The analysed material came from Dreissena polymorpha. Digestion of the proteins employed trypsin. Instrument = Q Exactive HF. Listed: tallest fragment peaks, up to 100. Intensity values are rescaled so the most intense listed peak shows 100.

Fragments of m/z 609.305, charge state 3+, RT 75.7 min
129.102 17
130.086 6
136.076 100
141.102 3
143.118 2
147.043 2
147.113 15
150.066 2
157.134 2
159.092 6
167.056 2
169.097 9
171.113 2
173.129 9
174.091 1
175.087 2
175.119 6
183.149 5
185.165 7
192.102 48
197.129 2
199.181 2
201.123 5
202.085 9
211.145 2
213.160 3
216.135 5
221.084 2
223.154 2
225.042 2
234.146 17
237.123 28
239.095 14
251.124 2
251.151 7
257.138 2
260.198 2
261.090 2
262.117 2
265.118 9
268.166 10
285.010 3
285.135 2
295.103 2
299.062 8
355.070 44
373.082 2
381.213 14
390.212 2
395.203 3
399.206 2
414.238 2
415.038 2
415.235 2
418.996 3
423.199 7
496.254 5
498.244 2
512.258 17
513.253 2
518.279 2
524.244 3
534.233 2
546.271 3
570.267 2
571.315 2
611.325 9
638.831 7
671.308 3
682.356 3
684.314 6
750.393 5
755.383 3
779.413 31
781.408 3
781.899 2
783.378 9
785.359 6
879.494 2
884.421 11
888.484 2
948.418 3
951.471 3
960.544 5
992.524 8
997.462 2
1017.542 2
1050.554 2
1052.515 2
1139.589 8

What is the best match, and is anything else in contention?
YTGDLHFNVPAVMFSK
Reliability: 0.99

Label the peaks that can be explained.
mz,ion
129.102,y1-H2O+
130.086,y1-NH3+
136.076,immonium Y
141.102,internal-PA-CO
143.118,internal-AV-CO
147.113,y1+
169.097,internal-PA
171.113,internal-AV
197.129,internal-VP
216.135,y2-H2O+
223.154,internal-LH-CO
234.146,y2+
237.123,a2+
251.151,internal-LH
257.138,internal-HF-CO
262.117,internal-FN
265.118,b2+
268.166,internal-VPA
285.135,internal-HF
381.213,y3+
390.212,y7++
399.206,internal-PAVM
423.199,internal-GDLH
498.244,internal-HFNV
512.258,y4+
524.244,b9++
611.325,y5+
638.831,y11++
682.356,y6+
779.413,y7+
781.408,y14++
948.418,b8+
992.524,y9+
1139.589,y10+

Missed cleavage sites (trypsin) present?
None.

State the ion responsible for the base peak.
The signal at m/z 136.076 corresponds to immonium Y, namely the immonium ion of tyrosine.